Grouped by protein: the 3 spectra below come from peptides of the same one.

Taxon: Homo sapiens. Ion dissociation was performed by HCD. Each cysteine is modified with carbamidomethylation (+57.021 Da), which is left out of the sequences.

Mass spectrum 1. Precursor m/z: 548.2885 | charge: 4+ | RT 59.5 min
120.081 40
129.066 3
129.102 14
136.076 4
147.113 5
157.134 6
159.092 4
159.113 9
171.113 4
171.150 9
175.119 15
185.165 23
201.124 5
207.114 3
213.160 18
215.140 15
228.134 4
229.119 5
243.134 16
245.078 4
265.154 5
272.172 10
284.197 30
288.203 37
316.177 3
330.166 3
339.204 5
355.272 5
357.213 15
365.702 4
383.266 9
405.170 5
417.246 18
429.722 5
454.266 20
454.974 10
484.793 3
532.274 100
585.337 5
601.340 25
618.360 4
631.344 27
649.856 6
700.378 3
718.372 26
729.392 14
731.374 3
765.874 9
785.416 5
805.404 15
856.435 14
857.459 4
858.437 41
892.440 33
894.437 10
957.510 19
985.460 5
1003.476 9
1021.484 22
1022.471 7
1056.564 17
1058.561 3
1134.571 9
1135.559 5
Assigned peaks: 175.12 is y1 +R; 288.20 is y2 +L; 417.25 is y3 +E; 532.27 is y4 +D; 631.34 is y5 +V; 316.18 is y5 2+; 718.37 is y6 +S; 805.40 is y7 +S; 892.44 is y8 +S; 1021.48 is y9 +E; 1134.57 is y10 +L; 731.37 is y13 2+ +EVV; 357.21 is b3 +KLD; 454.27 is b4 +P; 601.34 is b5 +F; 729.39 is b6 +Q; 858.44 is b7 +E; 429.72 is b7 2+; 957.51 is b8 +V; 1056.56 is b9 +V; 585.34 is b10 2+ +L; 649.86 is b11 2+ +E; 1003.48 is y9-H2O; 339.20 is b3-H2O; 185.17 is internal VL-CO; 201.12 is internal LD-CO; 213.16 is internal VL; 215.14 is internal LE-CO; 229.12 is internal LD; 243.13 is internal LE; 245.08 is internal DE; 330.17 is internal LES; 120.08 is imm. F
Candidate sequences:
  KLDPFQEVVLESSSVDELR - high, 99%

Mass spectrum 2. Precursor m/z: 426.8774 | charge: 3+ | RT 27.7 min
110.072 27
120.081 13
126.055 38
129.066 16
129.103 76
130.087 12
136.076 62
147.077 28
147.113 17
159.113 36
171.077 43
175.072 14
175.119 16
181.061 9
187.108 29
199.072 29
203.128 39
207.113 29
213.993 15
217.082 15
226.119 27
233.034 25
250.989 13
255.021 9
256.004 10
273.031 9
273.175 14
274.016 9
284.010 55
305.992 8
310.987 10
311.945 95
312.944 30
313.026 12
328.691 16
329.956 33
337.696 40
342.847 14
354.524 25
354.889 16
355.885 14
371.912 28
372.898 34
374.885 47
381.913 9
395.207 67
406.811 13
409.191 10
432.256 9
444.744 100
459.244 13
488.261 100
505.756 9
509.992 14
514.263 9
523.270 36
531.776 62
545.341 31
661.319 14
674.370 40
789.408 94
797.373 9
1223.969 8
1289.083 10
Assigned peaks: 147.11 is y1 +K; 432.26 is y3 +RE; 545.34 is y4 +L; 273.18 is y4 2+; 337.70 is y5 2+ +E; 789.41 is y6 +D; 395.21 is y6 2+; 444.74 is y7 2+ +V; 488.26 is y8 2+ +S; 531.78 is y9 2+ +S; 217.08 is b2 +ES; 129.10 is y1-H2O; 130.09 is y1-NH3; 328.69 is y5-H2O 2+; 199.07 is b2-H2O; 514.26 is internal DELR
Candidate sequences:
  ESSSVDELREK - high, 99%

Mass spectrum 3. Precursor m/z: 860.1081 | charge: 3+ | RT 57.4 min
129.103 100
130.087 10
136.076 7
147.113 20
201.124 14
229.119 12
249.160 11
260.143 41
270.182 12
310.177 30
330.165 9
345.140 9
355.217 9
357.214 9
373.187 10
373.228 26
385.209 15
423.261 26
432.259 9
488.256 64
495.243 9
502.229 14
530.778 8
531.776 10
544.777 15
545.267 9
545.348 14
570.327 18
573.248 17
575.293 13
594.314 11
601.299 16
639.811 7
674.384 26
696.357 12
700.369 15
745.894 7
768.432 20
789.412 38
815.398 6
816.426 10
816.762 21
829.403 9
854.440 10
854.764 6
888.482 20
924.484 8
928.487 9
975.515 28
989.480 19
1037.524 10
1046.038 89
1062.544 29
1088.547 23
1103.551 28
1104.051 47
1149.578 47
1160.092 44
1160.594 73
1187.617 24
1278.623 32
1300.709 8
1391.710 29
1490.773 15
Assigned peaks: 147.11 is y1 +K; 432.26 is y3 +RE; 674.38 is y5 +EL; 789.41 is y6 +D; 888.48 is y7 +V; 975.52 is y8 +S; 1062.54 is y9 +S; 531.78 is y9 2+; 1149.58 is y10 +S; 575.29 is y10 2+; 1278.62 is y11 +E; 639.81 is y11 2+; 1391.71 is y12 +L; 696.36 is y12 2+; 1490.77 is y13 +V; 745.89 is y13 2+; 1046.04 is y18 2+; 1103.55 is y19 2+ +D; 1160.09 is y20 2+ +L; 816.43 is y21 3+ +K; 260.14 is b2 +MK; 373.23 is b3 +L; 488.26 is b4 +D; 989.48 is b8; 495.24 is b8 2+; 1088.55 is b9 +V; 544.78 is b9 2+; 1187.62 is b10 +V; 594.31 is b10 2+; 1300.71 is b11 +L; 129.10 is y1-H2O; 130.09 is y1-NH3; 1037.52 is y18-NH3 2+; 355.22 is b3-H2O; 854.44 is precursor-NH3 3+; 201.12 is internal LD-CO; 229.12 is internal LD; 330.17 is internal LES; 357.21 is internal KLD; 373.19 is internal PFQ; 502.23 is internal PFQE; 601.30 is internal PFQEV; 700.37 is internal PFQEVV; 816.76 is y21 3+ isotope; 1104.05 is y19 2+ isotope; 1160.59 is y20 2+ isotope
Candidate sequences:
  MKLDPFQEVVLESSSVDELREK - high, 99%

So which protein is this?
Ubiquitin carboxyl-terminal hydrolase 47 (USP47, Q96K76).

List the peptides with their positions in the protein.
MKLDPFQEVVLESSSVDELREK (1237-1258), KLDPFQEVVLESSSVDELR (1238-1256), ESSSVDELREK (1248-1258).

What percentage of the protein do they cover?
That is 22 of 1375 residues, so 2%.